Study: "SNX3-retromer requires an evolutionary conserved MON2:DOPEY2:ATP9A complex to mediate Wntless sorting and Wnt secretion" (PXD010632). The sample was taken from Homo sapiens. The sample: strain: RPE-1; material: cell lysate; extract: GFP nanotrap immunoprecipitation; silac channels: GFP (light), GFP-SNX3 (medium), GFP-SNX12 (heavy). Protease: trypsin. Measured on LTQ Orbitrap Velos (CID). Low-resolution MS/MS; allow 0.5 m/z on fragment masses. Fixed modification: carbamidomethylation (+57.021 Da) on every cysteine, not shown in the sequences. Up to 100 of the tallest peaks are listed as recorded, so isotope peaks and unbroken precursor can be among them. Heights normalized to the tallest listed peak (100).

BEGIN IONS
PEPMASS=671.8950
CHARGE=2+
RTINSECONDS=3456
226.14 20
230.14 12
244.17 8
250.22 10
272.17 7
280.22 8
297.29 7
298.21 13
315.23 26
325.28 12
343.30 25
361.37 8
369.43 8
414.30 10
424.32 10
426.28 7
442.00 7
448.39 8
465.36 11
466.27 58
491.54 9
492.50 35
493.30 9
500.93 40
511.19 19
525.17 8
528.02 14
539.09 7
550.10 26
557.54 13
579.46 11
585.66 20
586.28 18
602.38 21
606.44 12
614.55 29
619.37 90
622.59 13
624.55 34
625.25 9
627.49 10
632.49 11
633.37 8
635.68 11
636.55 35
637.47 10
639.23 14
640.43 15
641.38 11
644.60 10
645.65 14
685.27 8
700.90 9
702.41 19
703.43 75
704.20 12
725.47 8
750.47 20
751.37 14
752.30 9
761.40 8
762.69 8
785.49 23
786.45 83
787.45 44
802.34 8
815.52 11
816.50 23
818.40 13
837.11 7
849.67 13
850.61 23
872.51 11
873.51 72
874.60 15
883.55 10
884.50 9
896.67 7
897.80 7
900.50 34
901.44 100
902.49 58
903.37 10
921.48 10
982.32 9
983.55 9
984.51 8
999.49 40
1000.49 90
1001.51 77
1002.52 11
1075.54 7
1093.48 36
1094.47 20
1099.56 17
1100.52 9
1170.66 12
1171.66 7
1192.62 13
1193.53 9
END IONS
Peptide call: ATAVVDGAFK[Label:2H(4)]EVK[Label:2H(4)] (confident)
Elemental formula: C60H91[2H]8N15O19 | Theoretical neutral mass: 1341.7744 Da | Cleavages seen: 10 of 12 | Observed mass: 1341.775 Da
Peak identities:
ion	m/z
b3-H2O	226.14
b3	244.17
y2	250.22
a4	315.23
a5	414.30
y9^2+	500.93
y4	511.19
b6-H2O	539.09
a7 or y11^2+	586.28
y12^2+	636.55
b8	685.27
y7	786.45
y7 isotope	787.45
y8	901.44
y8 isotope	902.49
y9-NH3	983.55
y9	1000.49
b11-H2O	1075.54
b11	1093.48
b11 isotope	1094.47
y10	1099.56
y10 isotope	1100.52
y11	1170.66
y11 isotope	1171.66
b12	1192.62
b12 isotope	1193.53